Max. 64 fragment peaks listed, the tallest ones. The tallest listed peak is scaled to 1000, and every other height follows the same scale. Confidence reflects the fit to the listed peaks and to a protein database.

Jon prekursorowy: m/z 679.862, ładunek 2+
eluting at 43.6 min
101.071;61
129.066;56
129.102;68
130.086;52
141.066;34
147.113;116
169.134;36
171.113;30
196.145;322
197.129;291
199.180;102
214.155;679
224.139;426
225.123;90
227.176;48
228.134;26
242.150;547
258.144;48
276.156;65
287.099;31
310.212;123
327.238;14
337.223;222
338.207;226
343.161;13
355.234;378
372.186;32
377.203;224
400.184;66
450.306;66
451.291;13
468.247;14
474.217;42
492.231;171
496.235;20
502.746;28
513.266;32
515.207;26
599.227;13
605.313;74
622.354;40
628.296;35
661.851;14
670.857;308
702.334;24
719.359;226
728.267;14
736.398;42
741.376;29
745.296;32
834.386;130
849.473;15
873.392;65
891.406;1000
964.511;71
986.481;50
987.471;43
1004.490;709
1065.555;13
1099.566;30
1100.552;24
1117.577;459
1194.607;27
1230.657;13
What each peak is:
a1	101.07
y1-H2O	129.10
y1-NH3	130.09
y1	147.11
int(LG)	171.11
int(LI-CO)	199.18
a2	214.16
b2-H2O	224.14
b2-NH3	225.12
int(LI)	227.18
int(NL)	228.13
b2	242.15
y2-H2O	258.14
y2	276.16
int(GDN)	287.10
a3	327.24
b3-H2O	337.22
b3-NH3	338.21
int(DNL)	343.16
b3	355.23
y3	377.20
int(LGDN)	400.18
b4-H2O	450.31
b4-NH3	451.29
y4-H2O	474.22
y4	492.23
y9²⁺	502.75
y5	605.31
b6-H2O	622.35
precursor-H2O²⁺	670.86
y6-NH3	702.33
y6	719.36
b7-H2O	736.40
y7	834.39
y8-H2O	873.39
y8	891.41
b9-H2O	964.51
y9-H2O	986.48
y9-NH3	987.47
y9	1004.49
b10-H2O	1065.56
y10-H2O	1099.57
y10-NH3	1100.55
y10	1117.58
b11-H2O	1194.61
y11	1230.66
Match: QLILGDNLDTEK [99%]
Chemical formula: C58H99N15O22
Calculated monoisotopic mass: 1357.7089 Da
Intensity explained: 86%
Protein match: Molecular chaperone Hsp18 (Small heat shock protein) (Hsp18, Q0RIJ5)
Protein positions: 93-104
Organism: Frankia alni
Neutral mass: 1357.709 Da
Residues whose order the peaks leave open: none

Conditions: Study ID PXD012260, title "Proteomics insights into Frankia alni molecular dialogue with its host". The sample was sourced from Frankia alni ACN14a. Experimental condition: strain: ACN14a. The digestion used trypsin. Mass spectrometer used: Q Exactive.